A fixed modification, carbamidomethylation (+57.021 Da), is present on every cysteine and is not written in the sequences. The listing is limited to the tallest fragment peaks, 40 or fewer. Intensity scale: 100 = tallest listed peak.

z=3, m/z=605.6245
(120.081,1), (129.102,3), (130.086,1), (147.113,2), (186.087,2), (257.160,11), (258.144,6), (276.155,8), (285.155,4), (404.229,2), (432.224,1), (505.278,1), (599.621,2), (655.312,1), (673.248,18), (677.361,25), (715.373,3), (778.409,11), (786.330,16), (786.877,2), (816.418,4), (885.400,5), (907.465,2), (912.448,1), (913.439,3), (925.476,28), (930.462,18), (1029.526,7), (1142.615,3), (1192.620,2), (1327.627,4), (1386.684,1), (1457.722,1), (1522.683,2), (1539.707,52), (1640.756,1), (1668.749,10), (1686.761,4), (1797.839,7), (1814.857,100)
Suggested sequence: M[+15.9949]LD[-18.0106]AEDIVNTARPDEK
Est. probability: 65%
Other possibilities: none found
Marked peaks:
prec	1814.857
b14	1539.707
y8	930.462
b6	673.248
b7	786.330
b15	1668.749
y2	276.155
y9	1029.526
y2-H2O	258.144
b8	885.400
y7	816.418
b12	1327.627
y1-H2O	129.102
y10	1142.615
y8-NH3	913.439
y6	715.373
b14-NH3	1522.683
y1	147.113
prec-H2O+++	599.621
y8-H2O	912.448
a15	1640.756
y1-NH3	130.086
y13	1457.722
b12-H2O++	655.312
y12	1386.684

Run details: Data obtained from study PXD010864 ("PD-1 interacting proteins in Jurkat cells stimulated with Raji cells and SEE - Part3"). The sample was obtained from Homo sapiens. Experimental condition: strain: Jurkat T cells with Raji B cells; material: cell lysate; extract: Strep-Tactin affinity purification of PD-1 complexes. Proteins were digested with trypsin. Data acquired on Orbitrap Fusion Lumos. The software merged each recognised isotope cluster into one peak at charge 1.